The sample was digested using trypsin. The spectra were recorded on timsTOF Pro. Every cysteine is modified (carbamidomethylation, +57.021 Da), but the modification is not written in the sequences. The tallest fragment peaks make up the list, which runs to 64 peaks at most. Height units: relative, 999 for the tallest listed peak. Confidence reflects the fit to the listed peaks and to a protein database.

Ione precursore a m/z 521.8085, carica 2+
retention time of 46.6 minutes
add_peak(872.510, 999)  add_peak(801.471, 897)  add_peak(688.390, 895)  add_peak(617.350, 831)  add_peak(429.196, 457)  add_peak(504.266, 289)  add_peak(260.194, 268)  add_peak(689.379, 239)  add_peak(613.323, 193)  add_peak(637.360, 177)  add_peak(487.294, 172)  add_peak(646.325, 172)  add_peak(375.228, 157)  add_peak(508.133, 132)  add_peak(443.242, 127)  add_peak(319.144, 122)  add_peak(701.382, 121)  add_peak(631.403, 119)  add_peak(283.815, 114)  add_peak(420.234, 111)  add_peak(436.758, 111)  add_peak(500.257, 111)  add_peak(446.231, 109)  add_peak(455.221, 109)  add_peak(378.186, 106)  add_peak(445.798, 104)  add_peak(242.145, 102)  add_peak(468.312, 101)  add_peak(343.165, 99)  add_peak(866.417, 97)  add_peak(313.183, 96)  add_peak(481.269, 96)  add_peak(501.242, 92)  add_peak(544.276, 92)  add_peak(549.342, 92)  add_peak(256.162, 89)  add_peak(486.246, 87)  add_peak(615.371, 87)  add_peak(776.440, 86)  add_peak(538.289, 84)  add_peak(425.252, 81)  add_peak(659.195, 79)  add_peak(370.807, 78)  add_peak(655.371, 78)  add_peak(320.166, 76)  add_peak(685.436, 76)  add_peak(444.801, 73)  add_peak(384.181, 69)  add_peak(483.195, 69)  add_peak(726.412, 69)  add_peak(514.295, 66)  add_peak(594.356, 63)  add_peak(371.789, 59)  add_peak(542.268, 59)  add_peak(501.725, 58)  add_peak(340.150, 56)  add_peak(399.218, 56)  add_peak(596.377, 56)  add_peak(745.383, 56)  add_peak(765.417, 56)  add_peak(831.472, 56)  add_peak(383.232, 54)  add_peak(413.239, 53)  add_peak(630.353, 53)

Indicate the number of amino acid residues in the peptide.
It has 10 residues.

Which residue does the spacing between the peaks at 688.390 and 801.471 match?
For a gap of 113.081, the match is leucine or isoleucine (L/I), with residue mass 113.084.

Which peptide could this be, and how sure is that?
{"AVAIAIEDIK": 0.99}

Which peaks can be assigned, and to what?
y(2) (260.19); y(3) (375.23); y(4) (504.27); y(5) (617.35); y(6) (688.39); y(7) (801.47); y(8) (872.51); y(8)++ (436.76); b(8)-H2O (765.42); internal-AIED (429.20)

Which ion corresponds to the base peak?
The peak at m/z 872.510 is the ion y(8), which here means the last 8 residues (AIAIEDIK), charge 1+.